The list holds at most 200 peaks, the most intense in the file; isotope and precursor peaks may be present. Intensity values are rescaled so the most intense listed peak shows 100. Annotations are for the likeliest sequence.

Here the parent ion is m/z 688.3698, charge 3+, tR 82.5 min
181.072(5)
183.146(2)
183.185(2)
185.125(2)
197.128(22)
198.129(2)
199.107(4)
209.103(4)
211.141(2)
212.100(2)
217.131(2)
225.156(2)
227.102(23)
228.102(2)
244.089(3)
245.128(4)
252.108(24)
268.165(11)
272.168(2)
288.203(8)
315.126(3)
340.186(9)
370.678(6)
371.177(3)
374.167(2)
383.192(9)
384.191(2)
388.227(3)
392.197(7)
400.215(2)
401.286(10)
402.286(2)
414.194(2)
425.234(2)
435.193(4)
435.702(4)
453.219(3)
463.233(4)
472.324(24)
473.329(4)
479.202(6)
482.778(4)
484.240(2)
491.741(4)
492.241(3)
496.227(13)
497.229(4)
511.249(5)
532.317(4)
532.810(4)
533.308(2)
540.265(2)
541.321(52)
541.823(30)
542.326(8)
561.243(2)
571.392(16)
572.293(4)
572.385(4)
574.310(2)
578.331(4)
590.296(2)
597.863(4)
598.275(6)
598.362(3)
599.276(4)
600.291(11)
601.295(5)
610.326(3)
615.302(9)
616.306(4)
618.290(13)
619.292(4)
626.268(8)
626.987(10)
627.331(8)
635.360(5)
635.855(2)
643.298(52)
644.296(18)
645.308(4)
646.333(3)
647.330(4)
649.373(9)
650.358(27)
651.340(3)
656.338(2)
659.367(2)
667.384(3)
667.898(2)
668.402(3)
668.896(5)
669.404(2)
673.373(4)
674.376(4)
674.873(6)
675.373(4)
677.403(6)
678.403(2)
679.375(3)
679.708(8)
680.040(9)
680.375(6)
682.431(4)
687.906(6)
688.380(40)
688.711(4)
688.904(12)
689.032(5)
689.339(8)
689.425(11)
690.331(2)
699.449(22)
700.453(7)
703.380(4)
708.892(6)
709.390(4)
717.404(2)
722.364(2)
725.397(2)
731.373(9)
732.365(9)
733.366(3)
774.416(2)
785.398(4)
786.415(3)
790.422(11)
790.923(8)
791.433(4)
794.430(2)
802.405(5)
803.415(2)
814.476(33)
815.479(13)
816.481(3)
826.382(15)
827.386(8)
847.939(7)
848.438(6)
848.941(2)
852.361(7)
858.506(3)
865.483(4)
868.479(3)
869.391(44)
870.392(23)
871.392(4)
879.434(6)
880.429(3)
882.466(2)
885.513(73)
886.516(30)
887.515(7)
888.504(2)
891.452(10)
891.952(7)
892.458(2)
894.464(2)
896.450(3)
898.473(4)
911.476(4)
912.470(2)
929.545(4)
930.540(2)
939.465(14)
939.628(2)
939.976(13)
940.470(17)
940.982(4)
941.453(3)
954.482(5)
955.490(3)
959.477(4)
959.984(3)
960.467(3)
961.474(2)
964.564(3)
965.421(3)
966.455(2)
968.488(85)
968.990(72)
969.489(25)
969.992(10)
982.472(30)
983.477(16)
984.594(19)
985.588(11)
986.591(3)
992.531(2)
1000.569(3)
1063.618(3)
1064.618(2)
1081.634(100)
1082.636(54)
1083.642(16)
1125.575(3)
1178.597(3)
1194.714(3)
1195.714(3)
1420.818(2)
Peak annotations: 1081.634 -> y10, 885.513 -> y8, 1082.636 -> y10 isotope, 643.298 -> b5, 541.321 -> y10++, 869.391 -> b7, 814.476 -> y7, 886.516 -> y8 isotope, 541.823 -> y10++ isotope, 982.472 -> b8, 252.108 -> b2, 472.324 -> y4, 227.102 -> internal PE, 870.392 -> b7 isotope, 699.449 -> y6, 197.128 -> internal PV, 644.296 -> b5 isotope, 983.477 -> b8 isotope, 571.392 -> y5, 1083.642 -> y10 2nd isotope, 815.479 -> y7 isotope, 496.227 -> b4, 618.290 -> internal PFFPE, 268.165 -> internal PVA, 401.286 -> y3, 340.186 -> internal PEL, 615.302 -> a5, 383.192 -> internal PVAD, 731.373 -> internal PFFPEL, 542.326 -> y10++ 2nd isotope, 288.203 -> y2, 700.453 -> y6 isotope, 887.515 -> y8 2nd isotope, 392.197 -> internal PFF, 370.678 -> b6++, 511.249 -> internal PVADQ, 181.072 -> b1, 954.482 -> a8, 245.128 -> internal PF, 199.107 -> internal PE-CO, 871.392 -> b7 2nd isotope, 597.863 -> y11++, 619.292 -> internal PFFPE isotope, 463.233 -> internal APFF, 532.317 -> y10-H2O++, 473.329 -> y4 isotope, 491.741 -> b8++, 497.229 -> b4 isotope, 532.810 -> y10-NH3++, 616.306 -> a5 isotope, 1194.714 -> y11, 955.490 -> a8 isotope, 598.362 -> y11++ isotope, 868.479 -> y8-NH3, 1195.714 -> y11 isotope, 816.481 -> y7 2nd isotope, 492.241 -> b8++ isotope, 1063.618 -> y10-H2O, 371.177 -> b6++ isotope, 1178.597 -> b10, 315.126 -> internal ADQ, 1064.618 -> y10-H2O isotope, 414.194 -> internal VADQ, 533.308 -> y10-NH3++ isotope, 1420.818 -> y13, 374.167 -> internal FPE, 540.265 -> b9++, 402.286 -> y3 isotope, 217.131 -> internal PF-CO, 384.191 -> internal PVAD isotope
Peptide: [Carbamyl]-HAPFFPELPVADQVALLR (0.99)
Formula: C97H147N25O25
Theoretical neutral mass: 2062.1000 Da
Precursor mass error: -6.0 ppm
Share of listed intensity explained: 53%
Order not fixed by the main ion series: P3-F4, L17-R18

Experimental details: This one is from Homo sapiens. Experimental condition: strain: BT-474; material: cultured breast cancer cells; extract: full proteome, hydrophilic strong anion exchange fractionation; fraction: 9. The proteins were cleaved with trypsin. Fragmentation: HCD.